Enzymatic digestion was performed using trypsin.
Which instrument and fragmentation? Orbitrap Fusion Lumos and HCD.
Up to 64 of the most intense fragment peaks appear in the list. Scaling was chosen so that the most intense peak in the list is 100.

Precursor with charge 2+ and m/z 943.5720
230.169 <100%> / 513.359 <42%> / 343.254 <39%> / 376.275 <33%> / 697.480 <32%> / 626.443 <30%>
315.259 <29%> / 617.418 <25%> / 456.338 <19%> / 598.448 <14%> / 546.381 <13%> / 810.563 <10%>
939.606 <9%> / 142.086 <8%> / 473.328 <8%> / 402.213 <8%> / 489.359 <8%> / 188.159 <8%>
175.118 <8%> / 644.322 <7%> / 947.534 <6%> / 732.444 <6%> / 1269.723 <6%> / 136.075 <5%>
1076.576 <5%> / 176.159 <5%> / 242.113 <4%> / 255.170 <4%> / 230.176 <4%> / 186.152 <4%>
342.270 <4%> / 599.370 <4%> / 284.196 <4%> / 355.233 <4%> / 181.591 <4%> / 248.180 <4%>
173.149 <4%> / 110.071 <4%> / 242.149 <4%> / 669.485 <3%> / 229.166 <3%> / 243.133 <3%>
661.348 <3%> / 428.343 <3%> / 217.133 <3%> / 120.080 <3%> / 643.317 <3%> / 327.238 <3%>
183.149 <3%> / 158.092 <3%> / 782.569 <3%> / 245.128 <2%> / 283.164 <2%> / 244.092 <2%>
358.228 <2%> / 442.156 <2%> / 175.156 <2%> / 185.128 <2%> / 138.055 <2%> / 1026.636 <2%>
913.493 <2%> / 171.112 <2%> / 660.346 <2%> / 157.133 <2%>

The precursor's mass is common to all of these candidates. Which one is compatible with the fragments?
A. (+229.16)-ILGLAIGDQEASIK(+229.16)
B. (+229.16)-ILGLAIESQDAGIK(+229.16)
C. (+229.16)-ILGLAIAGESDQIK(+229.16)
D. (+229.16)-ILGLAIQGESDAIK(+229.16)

B, sequence (+229.16)-ILGLAIESQDAGIK(+229.16). Matched b and y ion counts: 9 for A, 16 for B, 12 for C and 9 for D.

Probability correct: 99%
Peak annotations: 157.133 [int(LA-CO)] | 171.112 [int(LG)] | 185.128 [int(LA)] | 230.169 [tag ion] | 242.149 [int(GLA)] | 243.133 [int(IE)] | 244.092 [int(QD)] | 284.196 [int(LGL)] | 315.259 [a1] | 343.254 [b1] | 355.233 [int(LGLA)] | 376.275 [y1] | 428.343 [a2] | 456.338 [b2] | 489.359 [y2] | 513.359 [b3] | 546.381 [y3] | 598.448 [a4] | 617.418 [y4] | 626.443 [b4] | 669.485 [a5] | 697.480 [b5] | 732.444 [y5] | 782.569 [a6] | 810.563 [b6] | 939.606 [b7] | 947.534 [y7] | 1026.636 [b8] | 1076.576 [y8] | 1269.723 [b10]